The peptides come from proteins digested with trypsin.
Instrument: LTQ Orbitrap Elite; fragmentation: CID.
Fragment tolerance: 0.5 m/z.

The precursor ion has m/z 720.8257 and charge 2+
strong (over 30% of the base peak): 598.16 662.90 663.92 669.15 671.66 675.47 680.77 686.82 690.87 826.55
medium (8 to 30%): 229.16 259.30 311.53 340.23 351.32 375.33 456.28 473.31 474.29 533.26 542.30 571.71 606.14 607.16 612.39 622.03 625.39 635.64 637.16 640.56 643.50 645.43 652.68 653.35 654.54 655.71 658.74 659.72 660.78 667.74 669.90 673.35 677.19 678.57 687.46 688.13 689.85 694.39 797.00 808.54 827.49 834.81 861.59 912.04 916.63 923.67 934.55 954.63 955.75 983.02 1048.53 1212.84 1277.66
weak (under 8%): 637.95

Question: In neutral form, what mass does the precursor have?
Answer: 1439.637 Da, calculated as (m/z − 1.00728) × 2.

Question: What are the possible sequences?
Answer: VEEEKGENSYEK
How sure: 0.99

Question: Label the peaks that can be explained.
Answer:
229.16 b2
340.23 b3-H2O
542.30 y9++
598.16 b5-NH3 or y10-H2O++
671.66 y11++
826.55 y7
827.49 y7 isotope
954.63 y8